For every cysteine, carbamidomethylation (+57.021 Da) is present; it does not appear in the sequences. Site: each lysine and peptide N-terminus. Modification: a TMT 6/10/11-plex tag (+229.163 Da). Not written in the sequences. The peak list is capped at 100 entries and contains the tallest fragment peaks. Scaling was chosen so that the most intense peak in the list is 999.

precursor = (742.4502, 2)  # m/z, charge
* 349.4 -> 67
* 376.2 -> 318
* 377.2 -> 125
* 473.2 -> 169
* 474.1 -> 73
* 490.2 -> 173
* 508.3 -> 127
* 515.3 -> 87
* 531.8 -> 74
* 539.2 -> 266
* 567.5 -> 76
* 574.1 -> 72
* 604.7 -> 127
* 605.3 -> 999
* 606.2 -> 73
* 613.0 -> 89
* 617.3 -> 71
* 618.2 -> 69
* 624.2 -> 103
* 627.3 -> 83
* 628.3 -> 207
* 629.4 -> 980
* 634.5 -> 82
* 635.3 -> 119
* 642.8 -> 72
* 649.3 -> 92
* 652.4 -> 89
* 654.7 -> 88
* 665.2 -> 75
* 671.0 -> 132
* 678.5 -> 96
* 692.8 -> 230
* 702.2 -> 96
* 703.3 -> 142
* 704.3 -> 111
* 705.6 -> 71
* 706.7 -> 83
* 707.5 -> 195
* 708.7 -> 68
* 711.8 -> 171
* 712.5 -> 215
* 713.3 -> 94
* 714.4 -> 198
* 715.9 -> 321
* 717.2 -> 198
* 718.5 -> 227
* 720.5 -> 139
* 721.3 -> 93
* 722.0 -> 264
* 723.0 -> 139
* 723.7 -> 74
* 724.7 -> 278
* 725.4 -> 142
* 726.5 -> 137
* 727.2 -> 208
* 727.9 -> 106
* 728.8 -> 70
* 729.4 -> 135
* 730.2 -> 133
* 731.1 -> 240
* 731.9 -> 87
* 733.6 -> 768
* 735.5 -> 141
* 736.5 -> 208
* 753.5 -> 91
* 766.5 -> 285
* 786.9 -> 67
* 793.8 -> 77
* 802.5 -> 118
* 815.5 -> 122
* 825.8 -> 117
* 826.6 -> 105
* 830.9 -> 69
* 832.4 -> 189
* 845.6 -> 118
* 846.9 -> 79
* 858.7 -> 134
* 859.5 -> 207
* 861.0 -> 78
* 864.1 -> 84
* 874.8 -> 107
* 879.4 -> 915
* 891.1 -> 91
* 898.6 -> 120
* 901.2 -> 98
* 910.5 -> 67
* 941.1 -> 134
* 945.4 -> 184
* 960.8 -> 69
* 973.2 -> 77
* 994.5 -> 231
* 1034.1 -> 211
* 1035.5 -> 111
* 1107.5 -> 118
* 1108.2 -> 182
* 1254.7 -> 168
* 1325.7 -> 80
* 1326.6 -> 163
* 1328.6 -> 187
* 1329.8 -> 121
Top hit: FLDINLYK
Match probability: 0.99
Mods: only the fixed ones; Molecular formula: C66[13C]8H116N12[15N]2O17; Calculated monoisotopic mass: 1482.8852 Da; Error: +0.4 ppm; Intensity explained: 28%; Protein: CTP synthase 2 (Ctps2, P70303); Residues: 77-84; Organism: Mus musculus; Neutral mass: 1482.886 Da; Order taken from the database: none
Peak identities: 605.3 = b3 | 879.4 = y5 | 733.6 = p-H2O++ | 376.2 = y1 | 766.5 = y4 | 539.2 = y2 | 994.5 = y6 | 832.4 = b5 | 945.4 = b6 | 490.2 = b2 | 1107.5 = y7 | 652.4 = y3 | 606.2 = b3 isotope

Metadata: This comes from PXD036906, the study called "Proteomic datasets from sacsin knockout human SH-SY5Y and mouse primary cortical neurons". The sample under study is from Mus musculus. Enzyme used for proteolysis: trypsin. MS/MS fragmentation: CID. Low-resolution MS/MS; allow 0.5 m/z on fragment masses.